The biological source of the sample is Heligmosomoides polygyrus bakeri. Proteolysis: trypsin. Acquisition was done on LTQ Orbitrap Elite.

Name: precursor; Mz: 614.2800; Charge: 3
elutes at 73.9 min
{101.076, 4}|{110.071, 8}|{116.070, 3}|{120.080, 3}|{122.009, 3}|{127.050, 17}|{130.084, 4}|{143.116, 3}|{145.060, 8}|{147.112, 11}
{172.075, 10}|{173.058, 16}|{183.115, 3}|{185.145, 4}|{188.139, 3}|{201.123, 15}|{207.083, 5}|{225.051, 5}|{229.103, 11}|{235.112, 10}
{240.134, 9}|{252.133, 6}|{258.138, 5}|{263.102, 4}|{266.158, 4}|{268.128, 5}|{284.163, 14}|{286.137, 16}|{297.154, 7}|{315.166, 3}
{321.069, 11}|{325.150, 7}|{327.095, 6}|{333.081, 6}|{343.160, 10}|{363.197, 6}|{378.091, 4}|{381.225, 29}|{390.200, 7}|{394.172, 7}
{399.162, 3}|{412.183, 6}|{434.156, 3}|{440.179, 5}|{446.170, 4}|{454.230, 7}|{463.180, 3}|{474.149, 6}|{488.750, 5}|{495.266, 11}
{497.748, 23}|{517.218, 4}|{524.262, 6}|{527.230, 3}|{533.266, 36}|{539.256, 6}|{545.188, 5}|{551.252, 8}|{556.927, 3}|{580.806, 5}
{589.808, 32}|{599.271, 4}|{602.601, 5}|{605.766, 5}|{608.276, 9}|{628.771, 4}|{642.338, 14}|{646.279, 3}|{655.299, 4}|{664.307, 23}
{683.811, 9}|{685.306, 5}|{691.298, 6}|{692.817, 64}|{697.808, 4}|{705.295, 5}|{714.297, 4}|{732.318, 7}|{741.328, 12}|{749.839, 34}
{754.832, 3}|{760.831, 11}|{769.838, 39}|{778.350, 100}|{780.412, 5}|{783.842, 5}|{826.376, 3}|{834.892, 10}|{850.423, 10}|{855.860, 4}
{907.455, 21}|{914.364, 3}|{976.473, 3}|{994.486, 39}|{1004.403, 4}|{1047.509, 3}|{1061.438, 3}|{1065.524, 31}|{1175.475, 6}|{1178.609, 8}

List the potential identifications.
GDLGNGC[+45.9877]LASGAHFNPHK - 99%

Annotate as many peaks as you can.
immonium H = 110.07; immonium F = 120.08; y_1-NH3 = 130.08; a_2 = 145.06; y_1 = 147.11; b_2 = 173.06; b_3-H2O = 268.13; b_3 = 286.14; a_4 = 315.17; int(NGC[+45.9877]) = 321.07; b_4-H2O = 325.15; b_4 = 343.16; int(GNGC[+45.9877]) = 378.09; y_3 = 381.23; y_6++ = 390.20; int(NGC[+45.9877]L) = 434.16; b_5-NH3 = 440.18; y_8++ = 454.23; y_4 = 495.27; y_9++ = 497.75; y_10-H2O++ = 524.26; y_10++ = 533.27; y_16+++ = 556.93; y_11-H2O++ = 580.81; y_11++ = 589.81; precursor-H2O+++ = 608.28; y_5 = 642.34; y_12-H2O++ = 655.30; y_12++ = 664.31; y_13-H2O++ = 683.81; y_13++ = 692.82; y_14-NH3++ = 741.33; y_14++ = 749.84; y_15-NH3++ = 769.84; y_15++ = 778.35; y_16-NH3++ = 826.38; y_16++ = 834.89; y_8 = 907.46; y_9-H2O = 976.47; y_9 = 994.49; y_10-H2O = 1047.51; y_10 = 1065.52; y_11 = 1178.61